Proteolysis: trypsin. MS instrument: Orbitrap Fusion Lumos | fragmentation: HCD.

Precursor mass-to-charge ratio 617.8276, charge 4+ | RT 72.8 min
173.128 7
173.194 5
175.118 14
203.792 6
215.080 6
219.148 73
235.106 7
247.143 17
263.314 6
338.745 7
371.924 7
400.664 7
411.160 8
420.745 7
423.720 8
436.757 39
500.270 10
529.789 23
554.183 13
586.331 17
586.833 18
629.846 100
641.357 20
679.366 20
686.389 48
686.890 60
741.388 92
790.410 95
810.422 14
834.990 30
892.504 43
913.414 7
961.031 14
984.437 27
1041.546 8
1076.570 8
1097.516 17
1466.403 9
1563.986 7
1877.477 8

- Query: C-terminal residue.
  R (arginine).

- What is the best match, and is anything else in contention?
  VFADDHDLALISIADLIEWRR (99%)

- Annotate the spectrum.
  {"175.12": "y(1)", "219.15": "a(2)", "247.14": "b(2)", "400.66": "b(7)++", "436.76": "y(6)++", "500.27": "y(3)-NH3", "529.79": "y(8)++", "586.33": "y(9)++", "586.83": "y(9)++ iso1", "629.85": "y(10)++", "679.37": "y(17)+++", "686.39": "y(11)++", "686.89": "y(11)++ iso1", "741.39": "b(14)++", "790.41": "y(20)+++", "834.99": "y(14)++", "892.50": "y(15)++", "961.03": "y(16)++", "984.44": "b(9)", "1041.55": "y(8)-NH3", "1097.52": "b(10)"}

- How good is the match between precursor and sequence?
  Theoretical m/z 617.8288; mass error -1.9 ppm.

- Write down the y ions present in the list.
  y1, y6, y8, y9, y10, y11, y14, y15, y16, y17 and y20.